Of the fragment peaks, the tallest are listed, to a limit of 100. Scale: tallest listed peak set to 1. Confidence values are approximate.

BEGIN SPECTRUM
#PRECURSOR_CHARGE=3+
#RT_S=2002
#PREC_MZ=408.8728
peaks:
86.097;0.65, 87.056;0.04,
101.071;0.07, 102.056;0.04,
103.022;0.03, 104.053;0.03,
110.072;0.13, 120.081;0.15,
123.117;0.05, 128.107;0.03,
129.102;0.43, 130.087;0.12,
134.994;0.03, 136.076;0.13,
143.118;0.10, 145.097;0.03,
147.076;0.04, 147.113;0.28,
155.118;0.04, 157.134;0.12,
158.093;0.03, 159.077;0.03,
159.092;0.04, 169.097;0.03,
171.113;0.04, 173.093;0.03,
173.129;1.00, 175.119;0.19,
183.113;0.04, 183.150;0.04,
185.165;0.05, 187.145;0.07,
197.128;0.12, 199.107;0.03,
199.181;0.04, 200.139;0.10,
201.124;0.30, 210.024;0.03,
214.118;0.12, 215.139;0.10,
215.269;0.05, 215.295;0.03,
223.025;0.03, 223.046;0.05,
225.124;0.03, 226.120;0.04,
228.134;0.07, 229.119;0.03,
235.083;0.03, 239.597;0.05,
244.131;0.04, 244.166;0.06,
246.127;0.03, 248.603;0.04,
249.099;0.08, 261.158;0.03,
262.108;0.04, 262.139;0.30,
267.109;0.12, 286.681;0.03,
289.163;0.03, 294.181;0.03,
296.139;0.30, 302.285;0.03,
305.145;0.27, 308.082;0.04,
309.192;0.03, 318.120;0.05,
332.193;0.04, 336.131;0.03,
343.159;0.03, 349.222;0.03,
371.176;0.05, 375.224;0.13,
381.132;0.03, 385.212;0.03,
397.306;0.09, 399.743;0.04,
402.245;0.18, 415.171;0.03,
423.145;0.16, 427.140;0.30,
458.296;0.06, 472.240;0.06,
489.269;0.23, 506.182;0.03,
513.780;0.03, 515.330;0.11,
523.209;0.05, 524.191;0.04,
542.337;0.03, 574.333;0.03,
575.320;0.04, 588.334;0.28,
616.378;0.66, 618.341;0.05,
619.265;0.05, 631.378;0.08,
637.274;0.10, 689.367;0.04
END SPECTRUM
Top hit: EHC(+57.02)PIVNLDK (firm, 99%)
Formula: C52H85N15O17S | Precursor mass error: -0.2 ppm | Matched intensity: 36% | Cleavages seen: 8 of 9 | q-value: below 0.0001 | Protein's organism: Ectocarpus siliculosus
Identified fragments: imm(L/I) 86.097, imm(N) 87.056, a1 102.056, imm(H) 110.072, y1-H2O 129.102, y1-NH3 130.087, y1 147.113, y2-H2O 244.131, b2-H2O 249.099, y2 262.139, b2 267.109, NLD internal 343.159, C(+57.02)PI internal 371.176, y3 375.224, y7^2 399.743, b3 427.140, y4-NH3 472.240, y4 489.269, b4-H2O 506.182, b4 524.191, y5 588.334, b5-H2O 619.265, b5 637.274

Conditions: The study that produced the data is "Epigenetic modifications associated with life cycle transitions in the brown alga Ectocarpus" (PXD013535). Taxon: Ectocarpus siliculosus. Histones acid-extracted from isolated nuclei, TCA-precipitated, separated on 14% SDS-PAGE; bands excised and digested with trypsin/LysC (or chymotrypsin, ArgC, elastase); nanoLC-MS/MS on Q Exactive HF-X or TripleTOF 6600, Mascot search. Experimental condition: strain: Ec32; material: histones from isolated nuclei; extract: acid-extracted histones, SDS-PAGE gel band, protease digest. The enzyme used for digestion was trypsin. The mass spectrometer used was Q Exactive HF-X, with HCD as the fragmentation method.